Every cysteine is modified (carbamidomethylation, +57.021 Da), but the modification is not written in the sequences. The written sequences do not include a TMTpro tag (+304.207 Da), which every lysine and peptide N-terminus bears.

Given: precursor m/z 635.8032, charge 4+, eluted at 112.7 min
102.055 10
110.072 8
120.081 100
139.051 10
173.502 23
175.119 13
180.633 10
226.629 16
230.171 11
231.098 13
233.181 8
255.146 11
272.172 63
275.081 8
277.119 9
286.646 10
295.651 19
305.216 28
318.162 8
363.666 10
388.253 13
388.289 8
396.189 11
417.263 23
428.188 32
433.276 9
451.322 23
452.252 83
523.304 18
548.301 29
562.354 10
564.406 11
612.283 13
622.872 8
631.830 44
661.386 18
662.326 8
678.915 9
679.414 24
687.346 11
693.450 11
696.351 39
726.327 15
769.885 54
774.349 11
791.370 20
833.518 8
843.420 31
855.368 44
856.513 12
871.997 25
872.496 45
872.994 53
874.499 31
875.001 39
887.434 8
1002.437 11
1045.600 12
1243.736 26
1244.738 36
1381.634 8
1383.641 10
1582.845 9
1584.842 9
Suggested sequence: M[Oxidation]CNEFFEGCPDKEPR (very high)
Error: +1.8 ppm
Protein match: Protein S100-A4 (S100a4, P07091)
Location: 85-99
Species: Mus musculus
Precursor neutral mass: 2539.184 Da
Order not shown by the fragments: G8-C9, P10-D11, K12-E13
Annotated peaks: y1 (175.12); y2 (272.17); y4 (833.52); y4^2+ (417.26); y6 (1045.60); y6^2+ (523.30); y8^2+ (631.83); y9^2+ (696.35); y10^2+ (769.89); y11^2+ (843.42); b1 (452.25); b2 (612.28); b3 (726.33); b4 (855.37); b5 (1002.44); y2-NH3 (255.15); y9-H2O^2+ (687.35); b3-CH4SO (662.33); b4-CH4SO (791.37); int(CN) (275.08); int(EF) (277.12); int(KE) (562.35); imm(E) (102.06); imm(F) (120.08); cleaved tag (305.22)

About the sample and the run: The sample comes from Mus musculus. Protease: trypsin. The measurements used Orbitrap Fusion as the mass spectrometer and HCD for fragmentation.